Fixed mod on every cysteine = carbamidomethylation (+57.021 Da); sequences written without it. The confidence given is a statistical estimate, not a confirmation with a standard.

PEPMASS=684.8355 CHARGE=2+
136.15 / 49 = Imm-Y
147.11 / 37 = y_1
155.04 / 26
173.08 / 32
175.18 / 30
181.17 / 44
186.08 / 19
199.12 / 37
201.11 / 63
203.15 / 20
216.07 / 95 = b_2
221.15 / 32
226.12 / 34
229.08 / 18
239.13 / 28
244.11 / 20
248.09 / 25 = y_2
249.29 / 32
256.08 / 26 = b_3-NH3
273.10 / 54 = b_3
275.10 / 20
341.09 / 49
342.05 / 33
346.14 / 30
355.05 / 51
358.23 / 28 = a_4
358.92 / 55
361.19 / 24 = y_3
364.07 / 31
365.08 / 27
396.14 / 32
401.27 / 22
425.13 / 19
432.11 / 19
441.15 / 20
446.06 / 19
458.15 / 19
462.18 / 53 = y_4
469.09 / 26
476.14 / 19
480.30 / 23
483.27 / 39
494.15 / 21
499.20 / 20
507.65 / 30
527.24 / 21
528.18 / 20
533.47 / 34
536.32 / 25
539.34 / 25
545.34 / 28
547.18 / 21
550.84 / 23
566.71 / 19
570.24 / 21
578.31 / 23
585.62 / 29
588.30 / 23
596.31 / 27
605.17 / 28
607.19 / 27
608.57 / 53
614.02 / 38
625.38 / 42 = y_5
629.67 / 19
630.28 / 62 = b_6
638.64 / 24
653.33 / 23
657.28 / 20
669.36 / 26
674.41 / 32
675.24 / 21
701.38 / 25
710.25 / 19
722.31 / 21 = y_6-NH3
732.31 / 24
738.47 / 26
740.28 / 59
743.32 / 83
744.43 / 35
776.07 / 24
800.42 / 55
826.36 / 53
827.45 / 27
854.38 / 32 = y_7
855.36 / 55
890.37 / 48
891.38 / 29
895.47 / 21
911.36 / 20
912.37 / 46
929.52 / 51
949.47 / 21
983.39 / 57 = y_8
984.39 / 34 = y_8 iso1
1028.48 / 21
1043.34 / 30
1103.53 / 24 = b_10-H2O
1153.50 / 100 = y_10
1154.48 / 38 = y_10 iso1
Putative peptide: SQGIEDNYTLTK (0.99)
Chemical formula: C58H93N15O23; Precursor mass error: -0.3 ppm; Matched intensity: 24%; Backbone bonds with an ion: 10 of 11; Species: Trichodesmium erythraeum; Precursor neutral mass: 1367.656 Da

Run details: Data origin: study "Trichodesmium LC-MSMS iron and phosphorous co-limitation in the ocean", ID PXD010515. Species sampled: Trichodesmium erythraeum IMS101. Sample details: strain: IMS101. Peptides were generated by digestion with trypsin. The instrument used was Orbitrap Fusion. Fragment masses are of low resolution, good to about 0.5 m/z.